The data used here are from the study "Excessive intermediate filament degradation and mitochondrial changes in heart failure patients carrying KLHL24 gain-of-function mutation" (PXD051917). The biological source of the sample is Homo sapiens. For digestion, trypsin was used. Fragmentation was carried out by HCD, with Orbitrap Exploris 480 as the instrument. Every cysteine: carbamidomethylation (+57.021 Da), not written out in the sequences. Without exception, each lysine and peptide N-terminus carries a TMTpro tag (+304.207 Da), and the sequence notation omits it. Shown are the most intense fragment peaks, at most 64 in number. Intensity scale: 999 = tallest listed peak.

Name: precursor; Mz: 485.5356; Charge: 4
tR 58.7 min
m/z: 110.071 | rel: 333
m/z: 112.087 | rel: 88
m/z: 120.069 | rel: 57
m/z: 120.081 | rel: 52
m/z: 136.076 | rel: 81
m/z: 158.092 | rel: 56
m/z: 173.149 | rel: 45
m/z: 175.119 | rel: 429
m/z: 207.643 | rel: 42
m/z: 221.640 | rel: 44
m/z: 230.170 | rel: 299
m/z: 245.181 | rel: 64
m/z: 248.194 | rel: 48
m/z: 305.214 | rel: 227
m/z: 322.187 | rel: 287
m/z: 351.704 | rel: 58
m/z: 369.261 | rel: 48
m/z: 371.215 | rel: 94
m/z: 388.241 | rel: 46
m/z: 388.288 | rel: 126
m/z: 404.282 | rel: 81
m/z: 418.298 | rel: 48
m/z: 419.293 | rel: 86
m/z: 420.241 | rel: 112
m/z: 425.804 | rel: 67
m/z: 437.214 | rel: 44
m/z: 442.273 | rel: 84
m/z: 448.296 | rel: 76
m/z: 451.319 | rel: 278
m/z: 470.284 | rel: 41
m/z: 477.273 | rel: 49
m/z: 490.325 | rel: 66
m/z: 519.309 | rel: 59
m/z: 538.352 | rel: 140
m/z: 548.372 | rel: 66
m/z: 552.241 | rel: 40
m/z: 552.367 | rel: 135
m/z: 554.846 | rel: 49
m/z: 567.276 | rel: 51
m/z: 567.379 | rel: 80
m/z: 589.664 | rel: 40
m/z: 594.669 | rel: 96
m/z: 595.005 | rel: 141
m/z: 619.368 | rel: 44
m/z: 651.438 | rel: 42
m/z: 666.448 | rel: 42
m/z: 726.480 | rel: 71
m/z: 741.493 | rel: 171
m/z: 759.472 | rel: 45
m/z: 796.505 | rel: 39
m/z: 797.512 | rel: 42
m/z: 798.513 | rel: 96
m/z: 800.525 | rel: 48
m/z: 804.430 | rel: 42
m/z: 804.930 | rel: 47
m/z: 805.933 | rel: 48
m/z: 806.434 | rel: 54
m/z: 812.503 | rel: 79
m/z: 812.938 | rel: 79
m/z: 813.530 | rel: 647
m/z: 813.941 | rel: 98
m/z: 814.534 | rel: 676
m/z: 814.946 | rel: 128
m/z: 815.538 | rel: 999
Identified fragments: 175.12 is y1 +R, 388.24 is y3 +GR, 351.70 is y6++ +NTV, 418.30 is b1 +L, 425.80 is b2++ +K, 490.33 is b3++ +E, 554.85 is b4++ +E, 619.37 is b5++ +E, 158.09 is y1-NH3, 371.22 is y3-NH3, 470.28 is y4-NH3, 112.09 is R-NH3 immonium, 305.21 is intact tag
Call: LKEEENTVGRR (prob. 0.90)
Modified residues: only the fixed ones
Calculated monoisotopic mass: 1938.1144 Da
Error: -0.6 ppm
Matched intensity: 16%
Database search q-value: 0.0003
Precursor neutral mass: 1938.113 Da